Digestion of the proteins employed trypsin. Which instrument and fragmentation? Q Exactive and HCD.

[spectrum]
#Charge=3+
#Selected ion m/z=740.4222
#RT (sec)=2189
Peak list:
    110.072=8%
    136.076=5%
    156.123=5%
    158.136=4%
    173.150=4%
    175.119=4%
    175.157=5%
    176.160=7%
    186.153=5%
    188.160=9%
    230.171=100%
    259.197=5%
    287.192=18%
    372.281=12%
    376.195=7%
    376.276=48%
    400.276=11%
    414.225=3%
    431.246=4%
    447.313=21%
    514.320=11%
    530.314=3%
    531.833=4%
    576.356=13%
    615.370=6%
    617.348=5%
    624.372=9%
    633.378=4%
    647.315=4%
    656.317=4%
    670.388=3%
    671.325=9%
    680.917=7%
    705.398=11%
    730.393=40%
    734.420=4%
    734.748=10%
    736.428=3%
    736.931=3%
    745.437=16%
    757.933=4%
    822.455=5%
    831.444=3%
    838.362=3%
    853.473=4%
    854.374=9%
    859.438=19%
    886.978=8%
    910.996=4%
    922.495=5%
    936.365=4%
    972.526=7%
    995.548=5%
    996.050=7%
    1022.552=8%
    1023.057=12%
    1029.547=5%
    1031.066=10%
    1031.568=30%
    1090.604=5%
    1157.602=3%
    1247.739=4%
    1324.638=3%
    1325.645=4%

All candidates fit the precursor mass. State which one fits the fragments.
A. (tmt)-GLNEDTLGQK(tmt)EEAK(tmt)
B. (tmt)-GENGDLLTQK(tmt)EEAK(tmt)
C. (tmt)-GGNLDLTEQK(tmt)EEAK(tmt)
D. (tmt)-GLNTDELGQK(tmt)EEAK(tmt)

D
Series b and y, matched ions: 20 for A, 12 for B, 12 for C and 23 for D.

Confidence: firm
Assigned peaks: 376.276 = y1 +K(tmt), 447.313 = y2 +A, 576.356 = y3 +E, 705.398 = y4 +E, 531.833 = y5^2+ +K(tmt), 1247.739 = y7 +GQ, 624.372 = y7^2+, 680.917 = y8^2+ +L, 745.437 = y9^2+ +E, 853.473 = y11^2+ +TD, 287.192 = b1 +(tmt)-G, 400.276 = b2 +L, 514.320 = b3 +N, 615.370 = b4 +T, 730.393 = b5 +D, 859.438 = b6 +E, 972.526 = b7 +L, 1029.547 = b8 +G, 1157.602 = b9 +Q, 757.933 = b10^2+ +K(tmt), 822.455 = b11^2+ +E, 886.978 = b12^2+ +E, 922.495 = b13^2+ +A, 736.428 = y9-H2O^2+, 259.197 = a1, 372.281 = a2, 831.444 = a6, 734.420 = p-H2O^3+, 734.748 = p-NH3^3+, 230.171 = whole tag, 736.931 = y9-H2O^2+ M+1